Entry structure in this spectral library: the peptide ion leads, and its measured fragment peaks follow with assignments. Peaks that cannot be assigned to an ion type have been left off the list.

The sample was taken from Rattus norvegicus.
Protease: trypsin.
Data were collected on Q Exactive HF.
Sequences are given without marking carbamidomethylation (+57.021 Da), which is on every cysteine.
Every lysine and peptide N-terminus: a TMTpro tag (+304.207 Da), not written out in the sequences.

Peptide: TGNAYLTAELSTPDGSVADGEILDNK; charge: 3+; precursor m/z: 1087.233
136.076	236	imm Y
145.097	33	TA-CO internal
173.092	92	TA internal
201.087	83	AE internal
213.087	43	PD internal
270.109	76	PDG internal
302.135	115	TAE internal
305.215	66	intact tag
357.141	64	PDGS internal
406.262	41	b1
415.218	39	LTAE internal
451.320	148	y1
456.209	34	PDGSV internal
527.246	37	PDGSVA internal
565.363	331	y2
577.327	94	b3
648.364	591	b4
680.390	403	y3
783.432	85	a5
793.474	459	y4
811.427	999	b5
896.516	40	a6
906.558	223	y5
924.511	938	b6
1007.548	759	b7-H2O
1025.559	680	b7
1035.601	55	y6
1078.585	653	b8-H2O
1092.623	320	y7
1096.596	266	b8
1197.645	35	a9
1207.628	77	b9-H2O
1207.649	225	y8
1225.639	588	b9
1278.687	342	y9
1338.723	284	b10
1377.757	74	y10
1407.745	98	b11-H2O
1425.756	135	b11
1464.779	70	y11
1508.793	196	b12-H2O
1521.809	83	y12
1526.804	55	b12
1715.872	131	y14-H2O
1733.889	506	y14
1834.936	40	y15
ID confidence: 99%

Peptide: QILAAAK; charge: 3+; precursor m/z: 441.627
115.087	79	AA-CO internal
143.081	53	AA internal
305.214	287	intact tag
405.278	66	a1
433.273	801	b1
451.320	710	y1
518.364	116	a2
522.357	467	y2
546.357	999	b2
593.393	59	y3
659.441	64	b3
664.432	44	y4
ID confidence: 98%

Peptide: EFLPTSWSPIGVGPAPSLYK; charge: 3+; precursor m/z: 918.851
120.081	160	imm F
136.076	99	imm Y
155.082	78	GP internal
159.092	246	imm W
183.149	183	LP-CO internal
185.092	96	SP internal
211.144	96	LP internal
268.166	187	PIG internal
280.166	71	SPI-H2O internal
298.176	74	SPI internal
305.215	109	intact tag
434.257	120	b1
451.320	433	y1
581.326	246	b2
614.383	417	y2
666.414	88	a3
694.410	906	b3
727.467	180	y3
814.499	146	y4
892.510	152	b5
911.553	999	y5
961.532	258	b6-H2O
979.543	210	b6
982.590	105	y6
1079.644	345	y7
1136.663	494	y8
1147.612	100	b7-H2O
1165.621	139	b7
1252.654	393	b8
1292.754	77	y10
ID confidence: 99%

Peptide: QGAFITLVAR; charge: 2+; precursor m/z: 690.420
120.081	70	imm F
158.092	19	y1-NH3
175.119	123	y1
229.129	23	y2-NH3
305.214	54	intact tag
433.273	54	b1
559.357	21	y5
561.332	52	b3
681.907	20	precursor-NH3^2+
708.400	102	b4
819.508	26	y7
821.484	51	b5
890.547	19	y8
904.521	86	b6-H2O
922.532	105	b6
947.568	120	y9
1017.606	31	b7-H2O
1035.617	30	b7
1134.686	18	b8
1379.833	999	precursor
ID confidence: 99%

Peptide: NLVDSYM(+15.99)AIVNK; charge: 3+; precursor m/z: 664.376
136.076	999	imm Y
191.085	64	M(+15.99)A-CO internal
219.080	71	M(+15.99)A internal
305.215	231	intact tag
419.258	78	b1
451.320	895	y1
513.165	47	DSYM(+15.99) internal
532.342	337	b2
548.335	77	y2-NH3
565.363	669	y2
631.410	517	b3
647.405	69	y3-NH3
746.437	559	b4
777.516	158	y4
815.458	691	b5-H2O
833.469	807	b5
848.553	104	y5
968.536	127	a6
978.522	399	b6-H2O
996.533	419	b6
1079.571	55	b7-CH4SO
1125.558	47	b7-H2O
1143.568	260	b7
1150.600	60	b8-CH4SO
1214.605	167	b8
ID confidence: 99%

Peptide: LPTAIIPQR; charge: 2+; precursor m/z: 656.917
175.119	119	y1
252.133	17	PTA-H2O internal
270.144	32	PTA internal
286.152	22	y2-NH3
305.214	127	intact tag
383.204	152	y3-NH3
383.229	91	PTAI internal
390.304	173	a1
400.230	118	y3
418.298	372	b1
496.313	38	PTAII internal
513.314	35	y4
616.400	32	b3
626.397	27	y5
687.436	122	b4
697.436	38	y6
772.526	17	a5
798.483	26	y7
800.520	153	b5
878.510	20	y8-NH3
895.536	757	y8
913.604	86	b6
1312.828	999	precursor
ID confidence: 99%